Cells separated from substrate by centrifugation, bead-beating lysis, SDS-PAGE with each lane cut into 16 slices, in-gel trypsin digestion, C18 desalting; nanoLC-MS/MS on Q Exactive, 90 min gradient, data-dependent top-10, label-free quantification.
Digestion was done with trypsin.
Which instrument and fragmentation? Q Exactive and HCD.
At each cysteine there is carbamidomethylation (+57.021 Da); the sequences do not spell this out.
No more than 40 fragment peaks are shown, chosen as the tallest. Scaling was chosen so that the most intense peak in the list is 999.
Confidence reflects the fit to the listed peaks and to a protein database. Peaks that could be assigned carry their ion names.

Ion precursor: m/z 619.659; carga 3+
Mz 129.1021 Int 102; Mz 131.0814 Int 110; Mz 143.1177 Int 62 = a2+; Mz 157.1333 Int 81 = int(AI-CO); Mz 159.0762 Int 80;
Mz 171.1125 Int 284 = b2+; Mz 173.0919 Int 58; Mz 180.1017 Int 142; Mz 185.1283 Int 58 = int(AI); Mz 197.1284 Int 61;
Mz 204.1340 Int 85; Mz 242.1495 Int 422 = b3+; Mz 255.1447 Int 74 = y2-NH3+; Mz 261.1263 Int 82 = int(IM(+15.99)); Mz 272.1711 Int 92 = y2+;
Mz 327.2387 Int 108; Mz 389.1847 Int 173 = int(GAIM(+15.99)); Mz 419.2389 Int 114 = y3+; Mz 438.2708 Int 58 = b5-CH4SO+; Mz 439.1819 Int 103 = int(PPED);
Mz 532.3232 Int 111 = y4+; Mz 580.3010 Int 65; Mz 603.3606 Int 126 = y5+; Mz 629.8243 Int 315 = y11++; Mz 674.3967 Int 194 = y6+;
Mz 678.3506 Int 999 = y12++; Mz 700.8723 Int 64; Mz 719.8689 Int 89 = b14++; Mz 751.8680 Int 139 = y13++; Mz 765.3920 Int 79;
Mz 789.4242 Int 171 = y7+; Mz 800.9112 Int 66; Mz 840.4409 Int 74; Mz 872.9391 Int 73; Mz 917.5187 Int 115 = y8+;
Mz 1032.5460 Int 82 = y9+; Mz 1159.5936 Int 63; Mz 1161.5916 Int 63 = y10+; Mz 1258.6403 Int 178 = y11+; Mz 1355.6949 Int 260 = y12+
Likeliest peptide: LGAIM(+15.99)PPEDKDAALFPR
Confidence: 99%
Could also be: -
Modified residues: oxidation on M5; Formula: C83H133N21O25S; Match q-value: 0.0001; From protein: Glycosidase related protein (Cthe_3112, A3DK28); Neutral mass: 1855.955 Da; Stretches of unproven order: L1-G2, P16-R17